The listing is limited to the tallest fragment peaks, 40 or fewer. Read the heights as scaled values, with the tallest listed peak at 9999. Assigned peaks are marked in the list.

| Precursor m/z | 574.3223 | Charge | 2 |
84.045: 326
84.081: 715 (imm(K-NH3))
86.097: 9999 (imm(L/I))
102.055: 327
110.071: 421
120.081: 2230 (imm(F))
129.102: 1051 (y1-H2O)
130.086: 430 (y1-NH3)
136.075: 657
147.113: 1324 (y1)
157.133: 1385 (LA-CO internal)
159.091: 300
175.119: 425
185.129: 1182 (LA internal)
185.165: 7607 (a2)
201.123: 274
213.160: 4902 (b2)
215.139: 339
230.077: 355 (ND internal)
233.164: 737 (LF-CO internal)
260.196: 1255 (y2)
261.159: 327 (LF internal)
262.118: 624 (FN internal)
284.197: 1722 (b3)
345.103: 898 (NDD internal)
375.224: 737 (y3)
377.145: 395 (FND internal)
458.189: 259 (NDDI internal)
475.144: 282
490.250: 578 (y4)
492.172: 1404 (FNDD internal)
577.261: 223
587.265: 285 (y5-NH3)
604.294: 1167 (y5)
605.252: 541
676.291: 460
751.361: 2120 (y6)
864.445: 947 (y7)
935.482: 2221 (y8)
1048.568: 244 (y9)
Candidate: VLALFNDDIK
Conf.: secure
Modifications: none
Monoisotopic mass: 1146.6285 Da
Matched intensity: 91%
Bonds covered: 9 of 9
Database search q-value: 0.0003

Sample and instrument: Multi-omics study (metagenomics, metatranscriptomics, metabolomics and metaproteomics) of fecal microbiomes from people with Parkinson's disease, people with idiopathic REM sleep behaviour disorder (a prodrome of Parkinson's disease) and healthy controls. These runs are label-free metaproteomics of stool samples, aimed at functional differences of the gut microbiome between the groups. The sample: organism: human gut metagenome; material: feces. Digestion of the proteins employed trypsin. The peptides were measured on Q Exactive HF.